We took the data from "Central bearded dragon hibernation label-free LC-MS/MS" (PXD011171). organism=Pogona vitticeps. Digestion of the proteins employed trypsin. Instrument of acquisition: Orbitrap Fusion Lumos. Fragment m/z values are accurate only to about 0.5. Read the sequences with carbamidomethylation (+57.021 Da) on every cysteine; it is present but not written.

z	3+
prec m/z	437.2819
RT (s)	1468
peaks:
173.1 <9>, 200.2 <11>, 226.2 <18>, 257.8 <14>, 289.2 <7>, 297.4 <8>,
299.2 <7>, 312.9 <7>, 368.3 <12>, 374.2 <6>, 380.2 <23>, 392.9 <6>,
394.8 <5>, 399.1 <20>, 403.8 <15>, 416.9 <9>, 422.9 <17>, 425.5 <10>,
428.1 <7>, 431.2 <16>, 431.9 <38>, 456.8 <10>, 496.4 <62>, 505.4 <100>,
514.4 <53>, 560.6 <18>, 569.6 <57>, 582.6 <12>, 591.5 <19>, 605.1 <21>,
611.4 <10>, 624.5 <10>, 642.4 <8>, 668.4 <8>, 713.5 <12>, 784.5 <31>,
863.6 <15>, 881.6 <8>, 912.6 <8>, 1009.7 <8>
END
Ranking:
  TAKPKAAKPKAAK (confidence 99%)
PTMs: none
Chemical formula: C59H108N18O15
Theoretical neutral mass: 1308.8242 Da
Mass error: -0.2 ppm
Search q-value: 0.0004
Protein's organism: Pogona vitticeps
Order not shown by the fragments: P9-K10
Assigned peaks: 173.1 = b2, 257.8 = y5^2+, 289.2 = y3, 299.2 = b6^2+, 312.9 = y6-H2O^2+, 380.2 = b4-H2O or y11^3+, 392.9 = y8^2+, 399.1 = b8^2+, 403.8 = y12^3+, 456.8 = y9^2+, 496.4 = y5-H2O, 505.4 = y10^2+, 514.4 = y5, 569.6 = y11^2+, 582.6 = b12^2+, 605.1 = y12^2+, 642.4 = y6, 668.4 = b7, 713.5 = y7, 784.5 = y8, 912.6 = y9, 1009.7 = y10